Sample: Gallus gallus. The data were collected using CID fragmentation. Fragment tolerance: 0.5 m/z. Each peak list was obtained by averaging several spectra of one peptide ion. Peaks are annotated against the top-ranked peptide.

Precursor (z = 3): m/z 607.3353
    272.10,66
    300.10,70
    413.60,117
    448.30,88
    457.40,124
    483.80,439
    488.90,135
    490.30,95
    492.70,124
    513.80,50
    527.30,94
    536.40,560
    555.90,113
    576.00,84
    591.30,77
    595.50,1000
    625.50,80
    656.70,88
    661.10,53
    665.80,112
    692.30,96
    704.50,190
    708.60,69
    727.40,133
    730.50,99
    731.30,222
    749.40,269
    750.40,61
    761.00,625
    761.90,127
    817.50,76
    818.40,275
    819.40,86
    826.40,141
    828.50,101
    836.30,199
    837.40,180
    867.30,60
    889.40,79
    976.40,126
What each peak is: 536.40 (b10++), 483.80 (b9-H2O++), 818.40 (y8-H2O), 749.40 (y7), 731.30 (y7-H2O), 836.30 (y8), 826.40 (b7), 488.90 (y10-H2O++), 727.40 (b6), 976.40 (y10-H2O), 457.40 (b8++), 492.70 (b9++), 555.90 (b11-H2O++), 665.80 (b13++), 828.50 (b16-H2O++), 730.50 (b14++ or y15-H2O++), 692.30 (y6), 490.30 (y4), 527.30 (b10-H2O++), 448.30 (b8-H2O++), 819.40 (y8-H2O M+1), 889.40 (y9-H2O), 591.30 (y5), 750.40 (y7 M+1)
Peptide call: RWLLSAVSASGTTETLK
Certainty: firm, 99%
Molecular formula: C80H134N22O26
Matched intensity: 57%
Taxon: Gallus gallus
Order not fixed by the main ion series: R1-A6, E14-K17